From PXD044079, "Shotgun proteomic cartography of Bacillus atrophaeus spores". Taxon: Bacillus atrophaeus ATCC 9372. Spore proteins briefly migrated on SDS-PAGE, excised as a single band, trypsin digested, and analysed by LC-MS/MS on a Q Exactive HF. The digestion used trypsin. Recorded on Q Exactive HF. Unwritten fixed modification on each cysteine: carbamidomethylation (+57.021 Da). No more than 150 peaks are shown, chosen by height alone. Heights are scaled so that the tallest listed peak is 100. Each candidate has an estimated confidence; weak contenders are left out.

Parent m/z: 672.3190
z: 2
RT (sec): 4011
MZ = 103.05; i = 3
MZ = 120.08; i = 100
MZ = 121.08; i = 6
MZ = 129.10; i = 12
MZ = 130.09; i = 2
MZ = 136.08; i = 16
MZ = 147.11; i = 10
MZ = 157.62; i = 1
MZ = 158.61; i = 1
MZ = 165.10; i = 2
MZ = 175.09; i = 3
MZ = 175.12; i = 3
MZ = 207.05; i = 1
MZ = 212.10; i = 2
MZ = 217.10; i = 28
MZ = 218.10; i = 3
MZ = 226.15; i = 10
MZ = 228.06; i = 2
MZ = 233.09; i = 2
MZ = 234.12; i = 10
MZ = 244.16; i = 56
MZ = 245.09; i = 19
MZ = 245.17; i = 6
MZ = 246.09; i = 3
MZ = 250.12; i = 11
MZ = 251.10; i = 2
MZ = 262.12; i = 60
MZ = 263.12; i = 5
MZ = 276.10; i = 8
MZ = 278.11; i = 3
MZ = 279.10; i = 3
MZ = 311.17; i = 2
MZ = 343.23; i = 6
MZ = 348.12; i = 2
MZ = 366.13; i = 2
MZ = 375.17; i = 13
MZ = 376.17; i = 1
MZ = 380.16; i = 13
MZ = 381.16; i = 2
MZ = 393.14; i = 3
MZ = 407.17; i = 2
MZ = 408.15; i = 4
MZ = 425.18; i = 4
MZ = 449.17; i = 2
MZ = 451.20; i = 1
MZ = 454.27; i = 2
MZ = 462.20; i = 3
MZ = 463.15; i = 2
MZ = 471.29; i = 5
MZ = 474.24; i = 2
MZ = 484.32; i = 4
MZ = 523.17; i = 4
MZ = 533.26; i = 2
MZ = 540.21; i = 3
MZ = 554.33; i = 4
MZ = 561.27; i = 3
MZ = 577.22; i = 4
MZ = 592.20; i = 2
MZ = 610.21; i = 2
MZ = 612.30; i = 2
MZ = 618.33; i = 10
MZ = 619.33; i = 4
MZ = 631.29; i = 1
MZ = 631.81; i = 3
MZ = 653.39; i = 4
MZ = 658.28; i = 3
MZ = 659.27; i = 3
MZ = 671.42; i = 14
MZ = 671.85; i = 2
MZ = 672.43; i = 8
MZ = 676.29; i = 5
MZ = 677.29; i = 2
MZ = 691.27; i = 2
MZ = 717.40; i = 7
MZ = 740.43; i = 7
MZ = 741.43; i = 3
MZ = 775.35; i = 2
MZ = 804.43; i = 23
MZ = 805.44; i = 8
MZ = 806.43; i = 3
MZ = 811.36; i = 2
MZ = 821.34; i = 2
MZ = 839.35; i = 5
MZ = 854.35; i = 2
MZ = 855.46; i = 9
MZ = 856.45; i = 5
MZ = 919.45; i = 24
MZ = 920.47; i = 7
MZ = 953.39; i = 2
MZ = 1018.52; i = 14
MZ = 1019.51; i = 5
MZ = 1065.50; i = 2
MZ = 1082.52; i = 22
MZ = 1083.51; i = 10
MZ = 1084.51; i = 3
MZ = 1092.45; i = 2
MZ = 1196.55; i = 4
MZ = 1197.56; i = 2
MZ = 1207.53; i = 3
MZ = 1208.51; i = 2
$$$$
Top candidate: FNYDSVM[+15.9949]QVPK, 99%
Mods: oxidation on M7
Theoretical neutral mass: 1342.6227 Da
Precursor error: +0.5 ppm
Backbone bonds with an ion: 10 of 10
Source protein: Large ribosomal subunit protein uL5 (rplE, A0ABM5M3M0)
Protein's organism: Bacillus atrophaeus
Precursor neutral mass: 1342.623 Da
Peak identities:
- F immonium, 120.08
- F immonium isotope, 121.08
- y1-H2O, 129.10
- y1-NH3, 130.09
- Y immonium, 136.08
- y1, 147.11
- y2-H2O, 226.15
- a2, 234.12
- y2, 244.16
- b2-NH3, 245.09
- y2 isotope, 245.17
- b2-NH3 isotope, 246.09
- internal NY-CO, 250.12
- b2, 262.12
- b2 isotope, 263.12
- internal M[+15.9949]Q, 276.10
- internal NY, 278.11
- internal YD, 279.10
- y3, 343.23
- internal YDS-H2O, 348.12
- internal YDS, 366.13
- internal VM[+15.9949]Q, 375.17
- internal VM[+15.9949]Q isotope, 376.17
- internal NYD, 393.14
- b3-H2O, 407.17
- b3-NH3, 408.15
- b3, 425.18
- internal DSVM[+15.9949], 449.17
- y4-NH3, 454.27
- internal SVM[+15.9949]Q, 462.20
- y4, 471.29
- b4-NH3, 523.17
- b4, 540.21
- y5-CH4SO, 554.33
- b5-NH3, 610.21
- y5, 618.33
- y5 isotope, 619.33
- y6-CH4SO, 653.39
- y6, 717.40
- y7, 804.43
- y7 isotope, 805.44
- y8, 919.45
- y9-CH4SO, 1018.52
- y9-NH3, 1065.50
- y9, 1082.52
- y9 isotope, 1083.51
- y9 2nd isotope, 1084.51
- y10, 1196.55
- y10 isotope, 1197.56